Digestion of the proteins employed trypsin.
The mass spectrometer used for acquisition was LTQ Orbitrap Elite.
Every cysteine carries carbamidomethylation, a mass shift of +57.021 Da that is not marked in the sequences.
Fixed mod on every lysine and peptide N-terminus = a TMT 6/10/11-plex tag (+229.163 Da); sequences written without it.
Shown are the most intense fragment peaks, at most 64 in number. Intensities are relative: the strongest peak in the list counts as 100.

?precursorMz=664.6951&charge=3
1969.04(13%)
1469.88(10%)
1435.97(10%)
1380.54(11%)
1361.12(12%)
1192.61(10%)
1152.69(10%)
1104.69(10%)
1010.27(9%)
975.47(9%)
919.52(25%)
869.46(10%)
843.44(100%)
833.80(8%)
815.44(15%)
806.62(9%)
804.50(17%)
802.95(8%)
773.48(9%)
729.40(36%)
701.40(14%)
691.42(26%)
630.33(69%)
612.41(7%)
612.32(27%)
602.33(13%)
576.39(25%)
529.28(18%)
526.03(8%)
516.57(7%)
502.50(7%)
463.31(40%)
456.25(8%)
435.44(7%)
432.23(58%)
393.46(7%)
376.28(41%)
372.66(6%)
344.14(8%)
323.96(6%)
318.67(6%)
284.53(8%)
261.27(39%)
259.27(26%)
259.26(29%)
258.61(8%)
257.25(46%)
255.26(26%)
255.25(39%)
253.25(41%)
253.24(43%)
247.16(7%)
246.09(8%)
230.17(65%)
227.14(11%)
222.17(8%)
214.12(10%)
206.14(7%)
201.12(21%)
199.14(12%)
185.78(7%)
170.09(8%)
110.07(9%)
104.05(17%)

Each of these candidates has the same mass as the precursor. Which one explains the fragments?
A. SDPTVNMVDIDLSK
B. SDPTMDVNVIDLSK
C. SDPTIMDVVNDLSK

Chosen: A (SDPTVNMVDIDLSK). Match counts for b and y ions: 11 for A, 9 for B and 7 for C.

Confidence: firm
Fragment annotation:
104.05	imm(M)
201.12	int(TV)
214.12	int(VN)
230.17	whole tag
246.09	int(NM)
344.14	int(DID)
376.28	y1
432.23	b2
463.31	y2
529.28	b3
576.39	y3
602.33	a4
612.32	b4-H2O
630.33	b4
691.42	y4
701.40	a5
729.40	b5
804.50	y5
815.44	a6
843.44	b6
919.52	y6